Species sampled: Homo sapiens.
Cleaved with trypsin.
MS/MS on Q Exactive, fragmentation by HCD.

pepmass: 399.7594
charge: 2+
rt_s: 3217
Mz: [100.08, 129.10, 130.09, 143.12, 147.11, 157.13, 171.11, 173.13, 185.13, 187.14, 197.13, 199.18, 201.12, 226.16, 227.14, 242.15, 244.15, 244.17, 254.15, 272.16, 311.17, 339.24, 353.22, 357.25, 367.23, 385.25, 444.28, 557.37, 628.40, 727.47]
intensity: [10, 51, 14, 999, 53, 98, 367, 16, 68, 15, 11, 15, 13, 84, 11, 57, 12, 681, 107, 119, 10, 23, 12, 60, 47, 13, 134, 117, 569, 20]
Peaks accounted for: [(147.11, "y1 +K"), (244.17, "y2 +P"), (357.25, "y3 +L"), (444.28, "y4 +S"), (557.37, "y5 +I"), (628.40, "y6 +A"), (727.47, "y7 +V"), (171.11, "b2 +AV"), (242.15, "b3 +A"), (129.10, "y1-H2O"), (130.09, "y1-NH3"), (226.16, "y2-H2O"), (227.14, "y2-NH3"), (339.24, "y3-H2O"), (143.12, "a2"), (157.13, "AI-CO internal"), (173.13, "IS-CO internal"), (185.13, "AI internal"), (201.12, "IS internal"), (254.15, "AIS-H2O internal"), (272.16, "AIS internal"), (385.25, "AISL internal")]
Proposed sequence: AVAISLPK (prob. 0.99)
Modifications: none
Elemental formula: C37H67N9O10
Mass error: +3.9 ppm
Bonds covered: 7 of 7
From protein: Serpin H1 (SERPINH1, P50454)
Protein positions: 301-308